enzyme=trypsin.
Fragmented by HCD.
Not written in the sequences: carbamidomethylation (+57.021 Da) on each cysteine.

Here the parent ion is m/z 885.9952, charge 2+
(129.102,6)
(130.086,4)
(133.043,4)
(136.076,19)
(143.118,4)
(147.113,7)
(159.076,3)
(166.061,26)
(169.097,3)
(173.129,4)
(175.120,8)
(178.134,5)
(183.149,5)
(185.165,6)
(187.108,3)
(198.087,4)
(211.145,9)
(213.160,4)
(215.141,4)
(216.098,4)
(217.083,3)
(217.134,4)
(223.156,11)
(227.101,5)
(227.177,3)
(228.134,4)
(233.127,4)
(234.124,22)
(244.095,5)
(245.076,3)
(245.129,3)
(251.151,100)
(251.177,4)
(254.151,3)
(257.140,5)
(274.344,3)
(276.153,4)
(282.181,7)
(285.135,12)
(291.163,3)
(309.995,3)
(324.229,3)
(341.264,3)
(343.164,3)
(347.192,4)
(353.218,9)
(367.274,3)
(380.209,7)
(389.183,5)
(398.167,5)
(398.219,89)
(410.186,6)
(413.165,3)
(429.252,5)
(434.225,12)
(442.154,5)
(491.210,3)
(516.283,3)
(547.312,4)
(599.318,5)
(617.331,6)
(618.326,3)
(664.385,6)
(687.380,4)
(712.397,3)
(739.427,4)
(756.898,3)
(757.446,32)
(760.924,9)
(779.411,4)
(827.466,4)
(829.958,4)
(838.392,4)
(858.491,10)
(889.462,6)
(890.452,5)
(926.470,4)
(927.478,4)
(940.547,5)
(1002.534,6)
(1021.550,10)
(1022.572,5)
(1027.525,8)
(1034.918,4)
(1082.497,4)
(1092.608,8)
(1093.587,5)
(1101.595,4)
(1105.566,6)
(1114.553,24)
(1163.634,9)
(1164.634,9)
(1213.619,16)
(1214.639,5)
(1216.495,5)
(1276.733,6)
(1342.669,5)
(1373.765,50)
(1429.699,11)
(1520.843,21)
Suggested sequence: IHFPLAAYTPLISAEK
Match confidence: 0.99
Alternatives: none
Elemental formula: C85H131N19O22
Mass error: +2.4 ppm
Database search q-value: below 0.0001
Observed mass: 1769.976 Da
Residues whose order the peaks leave open: I1-H2, P10-L11
What each peak is: 251.151: b2, 398.219: b3, 1373.765: y13, 757.446: y7, 1520.843: y14, 136.076: imm Y, 434.225: y4, 285.135: int(HF), 223.156: a2, 858.491: y8, 1021.550: y9, 1164.634: y11 iso1, 211.145: int(PL), 760.924: y14^2+, 1163.634: y11, 353.218: int(PLAA), 1092.608: y10, 380.209: b3-H2O, 282.181: int(PLA), 147.113: y1, 617.331: int(PLAAYT), 129.102: y1-H2O, 1276.733: y12, 257.140: int(HF-CO), 1093.587: b10-H2O, 183.149: int(PL-CO), 429.252: int(FPLA), 217.134: int(FP-CO), 687.380: y13^2+, 347.192: y3, 739.427: y7-H2O, 276.153: y2, 130.086: y1-NH3, 547.312: y5, 516.283: int(PLAAY), 324.229: int(PLI), 245.129: int(FP), 159.076: int(SA), 227.177: int(LI)